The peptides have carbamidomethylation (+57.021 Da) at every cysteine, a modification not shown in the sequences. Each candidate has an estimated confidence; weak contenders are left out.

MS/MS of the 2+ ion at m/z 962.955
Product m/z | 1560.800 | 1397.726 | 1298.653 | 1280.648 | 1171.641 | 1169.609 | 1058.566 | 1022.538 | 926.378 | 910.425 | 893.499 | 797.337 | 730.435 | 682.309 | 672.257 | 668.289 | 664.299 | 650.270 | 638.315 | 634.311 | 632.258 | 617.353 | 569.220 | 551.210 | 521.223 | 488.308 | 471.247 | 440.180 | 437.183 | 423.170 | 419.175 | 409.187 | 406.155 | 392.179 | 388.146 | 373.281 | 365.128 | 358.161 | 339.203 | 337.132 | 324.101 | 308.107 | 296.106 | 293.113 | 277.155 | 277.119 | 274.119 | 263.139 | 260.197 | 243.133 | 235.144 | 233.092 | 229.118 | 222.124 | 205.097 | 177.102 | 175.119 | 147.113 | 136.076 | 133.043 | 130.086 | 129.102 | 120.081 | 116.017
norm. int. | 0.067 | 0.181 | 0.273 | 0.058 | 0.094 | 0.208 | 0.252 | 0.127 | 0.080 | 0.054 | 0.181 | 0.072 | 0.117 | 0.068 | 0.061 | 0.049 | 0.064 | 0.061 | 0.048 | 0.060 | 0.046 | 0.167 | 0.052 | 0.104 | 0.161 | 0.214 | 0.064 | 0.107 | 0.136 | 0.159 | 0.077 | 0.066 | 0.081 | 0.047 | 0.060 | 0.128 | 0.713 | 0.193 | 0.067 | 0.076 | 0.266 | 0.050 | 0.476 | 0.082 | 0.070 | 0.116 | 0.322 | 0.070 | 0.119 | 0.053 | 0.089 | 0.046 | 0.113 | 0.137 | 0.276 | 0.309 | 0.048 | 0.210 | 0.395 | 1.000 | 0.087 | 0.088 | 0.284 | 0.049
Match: GFCYVEFEYLEDLIK
ID confidence: confident, 99%
PTMs: only the fixed ones
Theoretical neutral mass: 1923.8965 Da
Matched intensity: 76%
Bonds covered: 13 of 14
Species: Spodoptera frugiperda
Residues whose order the peaks leave open: G1-F2
Peaks accounted for: 120.081 (imm. F), 129.102 (y1-H2O), 130.086 (y1-NH3), 133.043 (imm. C(cam)), 136.076 (imm. Y), 147.113 (y1), 177.102 (a2), 205.097 (b2), 229.118 (int(VE)), 235.144 (int(YV-CO)), 243.133 (int(LE)), 260.197 (y2), 263.139 (int(YV)), 277.119 (int(EF)), 277.155 (int(YL)), 293.113 (int(EY)), 296.106 (int(CY-CO)), 308.107 (int(FC)), 324.101 (int(CY)), 337.132 (a3), 358.161 (int(LED)), 365.128 (b3), 373.281 (y3), 392.179 (int(YVE)), 423.170 (int(CYV)), 440.180 (int(FEY)), 471.247 (int(LEDL)), 488.308 (y4), 521.223 (int(YLED)), 569.220 (int(EFEY)), 617.353 (y5), 730.435 (y6), 893.499 (y7), 1022.538 (y8), 1169.609 (y9), 1280.648 (y10-H2O), 1298.653 (y10), 1397.726 (y11)

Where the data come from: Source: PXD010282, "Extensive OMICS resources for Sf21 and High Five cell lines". Organisms in this study: Spodoptera frugiperda and Trichoplusia ni. Conditions of this sample: strain: Sf21; material: cells; extract: tryptic peptides, high pH reversed-phase prefractionated; method: MaxQuant Andromeda peak list, HCD FTMS. The peptides result from digestion with trypsin. Note that fragments of known charge are reported as if singly charged.